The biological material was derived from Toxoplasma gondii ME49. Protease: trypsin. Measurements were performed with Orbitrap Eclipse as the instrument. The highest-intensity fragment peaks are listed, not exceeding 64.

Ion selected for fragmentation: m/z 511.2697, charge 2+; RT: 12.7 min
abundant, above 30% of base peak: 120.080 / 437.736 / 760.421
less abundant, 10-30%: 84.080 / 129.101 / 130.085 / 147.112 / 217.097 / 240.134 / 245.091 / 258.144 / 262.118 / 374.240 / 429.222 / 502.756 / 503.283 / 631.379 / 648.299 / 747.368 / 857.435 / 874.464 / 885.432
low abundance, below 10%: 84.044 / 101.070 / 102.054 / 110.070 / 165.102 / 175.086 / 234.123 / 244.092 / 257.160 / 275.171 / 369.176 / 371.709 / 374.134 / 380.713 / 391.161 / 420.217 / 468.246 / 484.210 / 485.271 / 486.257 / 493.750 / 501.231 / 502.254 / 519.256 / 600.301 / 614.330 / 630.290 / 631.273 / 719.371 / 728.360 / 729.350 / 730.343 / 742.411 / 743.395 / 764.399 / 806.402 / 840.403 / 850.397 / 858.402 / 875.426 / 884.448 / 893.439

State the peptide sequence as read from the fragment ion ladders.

The precursor at m/z 511.2697, charge 2+, has a neutral mass of 1020.525 Da.

y ions read from the C-terminal end; the starting point is water plus a proton (19.018):
y1 147.112: +128.094 = K
y2 275.171: +128.059 = Q
y3 374.240: +99.069 = V
y4 503.283: +129.043 = E
y5 631.379: +128.096 = K
y6 760.421: +129.042 = E
y7 874.464: +114.043 = N
The whole peptide (MH+) lies 147.07 above the last y ion, matching F

b ions: N-terminus first, starting mass one proton (1.007):
b2 262.118: +261.111 = a gap (could be F + N, in either order)
b3 391.161: +129.043 = E
b4 519.256: +128.095 = K
b5 648.299: +129.043 = E
b6 747.368: +99.069 = V
b7 875.426: +128.058 = Q
Difference between MH+ less water and the last b ion: 128.10 = K

The matching peptide is FNEKEVQK; 1020.524 Da is its calculated mass.

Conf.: near certain
Fragment ions:
  147.112 y1+
  275.171 y2+
  374.240 y3+
  503.283 y4+
  631.379 y5+
  760.421 y6+
  380.713 y6++
  874.464 y7+
  437.736 y7++
  262.118 b2+
  391.161 b3+
  519.256 b4+
  648.299 b5+
  747.368 b6+
  875.426 b7+
  129.101 y1-H2O+
  130.085 y1-NH3+
  257.160 y2-H2O+
  258.144 y2-NH3+
  485.271 y4-H2O+
  486.257 y4-NH3+
  742.411 y6-H2O+
  743.395 y6-NH3+
  371.709 y6-H2O++
  857.435 y7-NH3+
  429.222 y7-NH3++
  245.091 b2-NH3+
  374.134 b3-NH3+
  630.290 b5-H2O+
  631.273 b5-NH3+
  729.350 b6-H2O+
  730.343 b6-NH3+
  858.402 b7-NH3+
  234.123 a2+
  719.371 a6+
  502.756 p-NH3++
  244.092 internal-NE
  501.231 internal-NEKE
  84.044 imm. E-H2O
  84.080 imm. K-NH3
  101.070 imm. Q
  102.054 imm. E
  120.080 imm. F